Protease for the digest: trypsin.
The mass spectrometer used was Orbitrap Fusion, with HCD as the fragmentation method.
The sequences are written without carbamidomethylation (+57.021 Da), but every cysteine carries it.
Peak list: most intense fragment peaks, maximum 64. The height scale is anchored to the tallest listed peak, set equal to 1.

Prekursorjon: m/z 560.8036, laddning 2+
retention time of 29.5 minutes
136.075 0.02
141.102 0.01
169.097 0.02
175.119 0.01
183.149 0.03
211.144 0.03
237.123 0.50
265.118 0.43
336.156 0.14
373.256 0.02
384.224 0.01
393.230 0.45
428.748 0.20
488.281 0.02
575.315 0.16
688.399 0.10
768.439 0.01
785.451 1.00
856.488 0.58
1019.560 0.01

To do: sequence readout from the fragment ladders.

With m/z 560.8036 and charge 2+, the precursor has a neutral mass of 1119.593 Da.

The y-ion series, read from the C-terminus, with a start of 19.018 (water plus a proton):
y1 175.119: +156.101 = R
y3 373.256: +198.137 = tentatively V + V
y4 488.281: +115.025 = D
y5 575.315: +87.034 = S
y6 688.399: +113.084 = L/I
y7 785.451: +97.052 = P
y8 856.488: +71.037 = A
y9 1019.560: +163.072 = Y
Mass difference, last y ion to MH+: 101.04 = T

b ions: N-terminus first, starting mass one proton (1.007):
b2 265.118: +264.111 = a gap consistent with T + Y
b3 336.156: +71.038 = A

That gives TYAPLSD[198.137 Da]R; these steps do not settle the rest. Leu and Ile weigh the same, so both are written L.

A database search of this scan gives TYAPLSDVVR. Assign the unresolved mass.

VV weighs 198.137, for the gap of 198.137.
Its calculated mass is 1119.592 Da, and the precursor gives 1119.593.

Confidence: 99%
Annotated peaks:
136.075  imm. Y
141.102  int. AP-CO
169.097  int. AP
175.119  y1
183.149  int. PL-CO
211.144  int. PL
237.123  a2
265.118  b2
336.156  b3
373.256  y3
384.224  y7-H2O 2+
393.230  y7 2+
428.748  y8 2+
488.281  y4
575.315  y5
688.399  y6
785.451  y7
856.488  y8
1019.560  y9